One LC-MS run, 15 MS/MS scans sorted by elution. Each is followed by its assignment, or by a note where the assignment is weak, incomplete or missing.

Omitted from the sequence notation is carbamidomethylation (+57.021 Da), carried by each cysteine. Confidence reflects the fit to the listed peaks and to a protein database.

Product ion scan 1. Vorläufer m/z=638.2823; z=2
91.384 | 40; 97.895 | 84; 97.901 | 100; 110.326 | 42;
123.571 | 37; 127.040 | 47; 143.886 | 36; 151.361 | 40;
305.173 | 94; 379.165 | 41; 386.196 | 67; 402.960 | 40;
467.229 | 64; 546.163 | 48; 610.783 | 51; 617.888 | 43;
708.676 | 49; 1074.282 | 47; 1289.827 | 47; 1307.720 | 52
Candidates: no peptide assigned
Precursor neutral mass: 1274.550 Da

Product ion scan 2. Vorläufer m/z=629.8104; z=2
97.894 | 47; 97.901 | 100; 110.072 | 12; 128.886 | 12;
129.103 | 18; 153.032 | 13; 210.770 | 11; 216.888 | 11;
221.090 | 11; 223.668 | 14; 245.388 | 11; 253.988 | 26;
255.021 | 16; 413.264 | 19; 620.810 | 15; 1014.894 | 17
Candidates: unknown
Precursor neutral mass: 1257.606 Da

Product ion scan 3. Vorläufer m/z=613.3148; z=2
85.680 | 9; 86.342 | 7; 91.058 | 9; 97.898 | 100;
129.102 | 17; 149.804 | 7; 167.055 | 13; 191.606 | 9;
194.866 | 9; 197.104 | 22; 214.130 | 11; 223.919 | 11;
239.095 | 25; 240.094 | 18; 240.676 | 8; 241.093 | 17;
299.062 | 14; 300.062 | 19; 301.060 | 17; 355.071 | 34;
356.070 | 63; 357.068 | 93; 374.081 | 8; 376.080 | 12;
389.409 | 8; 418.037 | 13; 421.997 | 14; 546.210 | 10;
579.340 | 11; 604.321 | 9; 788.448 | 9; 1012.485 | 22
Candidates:
  GRGYRYPSGGR (50%)
Precursor neutral mass: 1224.615 Da
Assigned peaks: b2-17 at 197.10; b2 at 214.13; y9 at 1012.49

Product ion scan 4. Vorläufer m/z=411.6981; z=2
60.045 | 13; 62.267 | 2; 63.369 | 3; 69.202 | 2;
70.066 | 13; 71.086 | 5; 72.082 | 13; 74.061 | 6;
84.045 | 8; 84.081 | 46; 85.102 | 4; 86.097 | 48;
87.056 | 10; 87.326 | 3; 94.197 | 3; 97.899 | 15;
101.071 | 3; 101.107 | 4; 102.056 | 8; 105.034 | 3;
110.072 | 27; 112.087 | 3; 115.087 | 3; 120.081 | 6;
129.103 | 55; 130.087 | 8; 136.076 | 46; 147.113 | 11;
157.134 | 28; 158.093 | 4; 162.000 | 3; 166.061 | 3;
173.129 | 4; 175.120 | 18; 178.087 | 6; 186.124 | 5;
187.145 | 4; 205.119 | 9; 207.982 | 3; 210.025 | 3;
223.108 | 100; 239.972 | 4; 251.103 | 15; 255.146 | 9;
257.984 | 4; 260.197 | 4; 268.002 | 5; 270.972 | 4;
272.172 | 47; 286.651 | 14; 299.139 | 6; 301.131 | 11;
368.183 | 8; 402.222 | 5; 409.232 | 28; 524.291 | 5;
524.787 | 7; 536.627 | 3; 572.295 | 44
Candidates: none found
Precursor neutral mass: 821.382 Da

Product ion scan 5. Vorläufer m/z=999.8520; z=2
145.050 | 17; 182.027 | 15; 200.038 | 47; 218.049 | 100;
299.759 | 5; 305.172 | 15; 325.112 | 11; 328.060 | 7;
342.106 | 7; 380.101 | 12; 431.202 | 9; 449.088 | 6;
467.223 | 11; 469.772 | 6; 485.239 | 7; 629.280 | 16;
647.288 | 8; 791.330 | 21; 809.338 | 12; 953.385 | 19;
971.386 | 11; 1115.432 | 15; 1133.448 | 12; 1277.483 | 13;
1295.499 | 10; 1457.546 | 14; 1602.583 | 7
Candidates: unidentified
Precursor neutral mass: 1997.689 Da

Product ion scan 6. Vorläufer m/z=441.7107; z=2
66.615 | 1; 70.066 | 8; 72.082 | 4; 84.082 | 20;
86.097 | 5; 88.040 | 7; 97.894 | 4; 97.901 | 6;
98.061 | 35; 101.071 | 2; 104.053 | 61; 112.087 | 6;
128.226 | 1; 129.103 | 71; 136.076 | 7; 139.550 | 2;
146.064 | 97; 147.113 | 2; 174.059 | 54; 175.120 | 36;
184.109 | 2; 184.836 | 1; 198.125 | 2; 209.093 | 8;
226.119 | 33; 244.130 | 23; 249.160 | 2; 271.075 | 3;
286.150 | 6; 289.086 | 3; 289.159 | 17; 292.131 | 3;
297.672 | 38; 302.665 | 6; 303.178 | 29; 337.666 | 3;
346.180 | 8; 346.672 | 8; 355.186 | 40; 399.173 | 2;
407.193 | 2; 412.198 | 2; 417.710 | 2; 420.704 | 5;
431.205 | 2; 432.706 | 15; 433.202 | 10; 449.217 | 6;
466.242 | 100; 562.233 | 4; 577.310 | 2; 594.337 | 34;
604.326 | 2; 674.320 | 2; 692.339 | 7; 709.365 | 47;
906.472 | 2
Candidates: not identified
Precursor neutral mass: 881.407 Da

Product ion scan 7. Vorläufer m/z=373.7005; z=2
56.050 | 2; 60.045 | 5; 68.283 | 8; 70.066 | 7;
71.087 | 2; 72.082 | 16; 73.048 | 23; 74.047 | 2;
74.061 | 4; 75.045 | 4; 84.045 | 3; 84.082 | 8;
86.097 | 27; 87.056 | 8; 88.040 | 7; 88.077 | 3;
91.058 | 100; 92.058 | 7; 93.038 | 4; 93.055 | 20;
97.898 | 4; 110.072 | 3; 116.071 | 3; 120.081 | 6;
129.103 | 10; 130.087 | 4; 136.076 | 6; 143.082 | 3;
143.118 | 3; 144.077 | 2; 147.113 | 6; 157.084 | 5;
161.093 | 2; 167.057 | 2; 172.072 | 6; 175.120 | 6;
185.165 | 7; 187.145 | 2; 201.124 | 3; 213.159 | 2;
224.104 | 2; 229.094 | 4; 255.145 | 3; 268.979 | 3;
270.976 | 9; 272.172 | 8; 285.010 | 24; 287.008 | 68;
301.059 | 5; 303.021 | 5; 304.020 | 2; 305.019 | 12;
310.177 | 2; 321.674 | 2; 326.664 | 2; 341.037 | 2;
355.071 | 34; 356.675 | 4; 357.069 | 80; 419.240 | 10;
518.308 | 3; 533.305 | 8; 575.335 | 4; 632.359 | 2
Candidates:
  NGGVFPR (90%)
Formula: C33H51N11O9; Precursor error: -0.9 ppm; Matched intensity: 13%; Precursor neutral mass: 745.386 Da
Assigned peaks: immonium P at 70.07; immonium V at 72.08; a1 at 87.06; immonium F at 120.08; a2 at 144.08; b2 at 172.07; y1 at 175.12; b3 at 229.09; y2-17 at 255.15; y2 at 272.17; y3 at 419.24; y4 at 518.31; y5 at 575.34; y6 at 632.36

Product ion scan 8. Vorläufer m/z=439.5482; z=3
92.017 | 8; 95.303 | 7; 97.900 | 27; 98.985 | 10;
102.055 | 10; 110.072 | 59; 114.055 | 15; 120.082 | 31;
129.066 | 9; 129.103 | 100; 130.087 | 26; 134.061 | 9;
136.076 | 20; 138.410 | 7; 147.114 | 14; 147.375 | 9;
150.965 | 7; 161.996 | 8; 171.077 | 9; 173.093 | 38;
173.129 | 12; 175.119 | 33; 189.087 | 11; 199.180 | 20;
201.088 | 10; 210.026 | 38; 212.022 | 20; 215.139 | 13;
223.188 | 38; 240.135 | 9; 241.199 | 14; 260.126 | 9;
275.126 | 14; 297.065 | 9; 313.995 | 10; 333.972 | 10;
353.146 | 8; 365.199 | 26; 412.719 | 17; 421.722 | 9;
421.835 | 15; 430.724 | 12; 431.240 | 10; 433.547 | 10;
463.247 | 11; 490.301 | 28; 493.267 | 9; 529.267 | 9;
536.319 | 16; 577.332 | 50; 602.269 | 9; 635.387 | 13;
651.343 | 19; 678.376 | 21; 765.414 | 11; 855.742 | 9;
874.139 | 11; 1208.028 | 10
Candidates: no reliable match
Precursor neutral mass: 1315.623 Da

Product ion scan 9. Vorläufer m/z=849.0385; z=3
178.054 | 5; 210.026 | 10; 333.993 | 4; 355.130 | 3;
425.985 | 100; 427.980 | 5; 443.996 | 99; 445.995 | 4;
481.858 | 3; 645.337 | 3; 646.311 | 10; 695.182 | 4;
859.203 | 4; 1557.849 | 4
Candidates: no reliable match
Precursor neutral mass: 2544.094 Da

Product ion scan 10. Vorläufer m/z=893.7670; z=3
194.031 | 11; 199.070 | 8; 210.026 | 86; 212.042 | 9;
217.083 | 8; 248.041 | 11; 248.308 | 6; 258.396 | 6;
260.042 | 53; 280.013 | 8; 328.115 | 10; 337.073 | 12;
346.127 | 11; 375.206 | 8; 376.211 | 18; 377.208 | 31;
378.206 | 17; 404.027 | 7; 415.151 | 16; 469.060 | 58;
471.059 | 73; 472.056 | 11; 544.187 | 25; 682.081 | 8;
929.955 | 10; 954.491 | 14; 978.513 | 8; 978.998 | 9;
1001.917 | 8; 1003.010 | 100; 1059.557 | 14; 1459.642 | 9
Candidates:
  (+42.01)-SSESEIPPLSSSTAAAEESGEKTSKK (60%)
Precursor neutral mass: 2678.279 Da
Assigned peaks: b2-18 at 199.07; b2 at 217.08; b3-18 at 328.12; b3 at 346.13; b4-18 at 415.15; b5-18 at 544.19; y19^2 at 954.49; y20^2 at 1003.01; y21^2 at 1059.56

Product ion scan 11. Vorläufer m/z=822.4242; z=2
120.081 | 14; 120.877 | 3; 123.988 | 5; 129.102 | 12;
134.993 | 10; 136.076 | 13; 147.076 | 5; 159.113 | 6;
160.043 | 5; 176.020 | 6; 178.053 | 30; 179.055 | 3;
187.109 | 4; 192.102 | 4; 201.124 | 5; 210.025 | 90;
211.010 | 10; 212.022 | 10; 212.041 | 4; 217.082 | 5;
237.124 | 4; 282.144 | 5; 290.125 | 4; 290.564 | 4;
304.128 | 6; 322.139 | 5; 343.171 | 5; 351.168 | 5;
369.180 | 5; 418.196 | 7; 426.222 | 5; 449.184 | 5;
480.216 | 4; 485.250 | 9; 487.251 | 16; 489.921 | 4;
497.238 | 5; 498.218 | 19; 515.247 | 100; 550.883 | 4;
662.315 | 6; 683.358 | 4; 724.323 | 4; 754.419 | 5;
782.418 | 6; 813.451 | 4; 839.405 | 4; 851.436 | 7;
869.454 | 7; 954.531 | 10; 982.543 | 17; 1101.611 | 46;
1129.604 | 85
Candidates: no confident match
Precursor neutral mass: 1642.834 Da

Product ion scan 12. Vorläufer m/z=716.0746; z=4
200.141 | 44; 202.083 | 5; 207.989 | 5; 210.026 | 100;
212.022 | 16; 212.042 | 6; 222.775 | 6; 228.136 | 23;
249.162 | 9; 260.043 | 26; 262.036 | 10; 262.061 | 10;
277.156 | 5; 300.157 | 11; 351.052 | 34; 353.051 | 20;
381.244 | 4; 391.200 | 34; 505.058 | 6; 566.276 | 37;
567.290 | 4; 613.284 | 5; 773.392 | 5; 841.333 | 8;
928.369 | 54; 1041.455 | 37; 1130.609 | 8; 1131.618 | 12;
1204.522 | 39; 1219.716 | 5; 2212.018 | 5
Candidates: unassigned
Precursor neutral mass: 2860.269 Da

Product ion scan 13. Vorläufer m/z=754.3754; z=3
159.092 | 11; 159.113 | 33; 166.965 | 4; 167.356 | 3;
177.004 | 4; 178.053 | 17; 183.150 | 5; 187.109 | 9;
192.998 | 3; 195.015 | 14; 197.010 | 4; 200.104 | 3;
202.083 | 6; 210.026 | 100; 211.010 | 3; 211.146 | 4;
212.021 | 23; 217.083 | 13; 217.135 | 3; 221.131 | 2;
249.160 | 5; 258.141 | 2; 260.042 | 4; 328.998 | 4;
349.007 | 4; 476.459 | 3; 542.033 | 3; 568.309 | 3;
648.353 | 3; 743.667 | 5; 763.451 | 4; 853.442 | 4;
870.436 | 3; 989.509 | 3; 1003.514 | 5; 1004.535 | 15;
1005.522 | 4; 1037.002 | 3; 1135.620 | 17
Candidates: unassigned
Precursor neutral mass: 2260.104 Da

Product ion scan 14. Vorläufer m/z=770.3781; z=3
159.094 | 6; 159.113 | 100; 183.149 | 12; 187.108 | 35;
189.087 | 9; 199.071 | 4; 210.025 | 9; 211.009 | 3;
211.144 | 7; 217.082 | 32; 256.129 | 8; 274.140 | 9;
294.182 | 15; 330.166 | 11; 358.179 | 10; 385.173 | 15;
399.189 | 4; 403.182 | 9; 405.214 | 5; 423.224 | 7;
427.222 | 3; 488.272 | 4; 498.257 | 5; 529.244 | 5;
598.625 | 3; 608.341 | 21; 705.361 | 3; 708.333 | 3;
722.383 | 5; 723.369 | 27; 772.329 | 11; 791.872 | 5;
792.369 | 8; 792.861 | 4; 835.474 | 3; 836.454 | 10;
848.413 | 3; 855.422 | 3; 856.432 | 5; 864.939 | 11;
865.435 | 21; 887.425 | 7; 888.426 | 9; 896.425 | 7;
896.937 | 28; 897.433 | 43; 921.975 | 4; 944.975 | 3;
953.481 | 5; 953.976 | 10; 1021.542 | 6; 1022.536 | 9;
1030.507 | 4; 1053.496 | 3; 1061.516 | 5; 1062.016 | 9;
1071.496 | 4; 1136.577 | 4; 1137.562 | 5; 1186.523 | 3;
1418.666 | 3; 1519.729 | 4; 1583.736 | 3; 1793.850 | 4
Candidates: not identified
Precursor neutral mass: 2308.112 Da

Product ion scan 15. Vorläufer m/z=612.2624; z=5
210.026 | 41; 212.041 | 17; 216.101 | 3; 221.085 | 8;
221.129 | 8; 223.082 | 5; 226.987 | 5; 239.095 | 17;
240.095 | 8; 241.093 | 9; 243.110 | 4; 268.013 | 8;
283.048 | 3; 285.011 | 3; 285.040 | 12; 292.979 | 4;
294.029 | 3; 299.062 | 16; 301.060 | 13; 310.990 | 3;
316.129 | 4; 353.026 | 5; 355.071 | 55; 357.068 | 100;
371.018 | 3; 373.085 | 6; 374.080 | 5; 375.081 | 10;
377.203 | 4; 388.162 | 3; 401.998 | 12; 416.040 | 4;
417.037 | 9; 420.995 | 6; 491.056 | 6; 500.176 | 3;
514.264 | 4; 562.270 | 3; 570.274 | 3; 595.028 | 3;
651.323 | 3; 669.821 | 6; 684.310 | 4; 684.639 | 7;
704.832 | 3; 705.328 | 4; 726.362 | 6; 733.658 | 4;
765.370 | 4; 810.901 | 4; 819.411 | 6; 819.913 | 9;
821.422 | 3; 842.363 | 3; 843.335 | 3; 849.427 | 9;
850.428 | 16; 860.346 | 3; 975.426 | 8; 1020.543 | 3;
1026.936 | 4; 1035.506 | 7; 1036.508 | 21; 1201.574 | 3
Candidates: unknown
Precursor neutral mass: 3056.276 Da

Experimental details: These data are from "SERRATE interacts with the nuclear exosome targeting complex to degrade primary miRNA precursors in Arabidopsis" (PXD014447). The sample comes from Arabidopsis thaliana. Proteins were cut into peptides with trypsin. Note that the instrument was Q Exactive.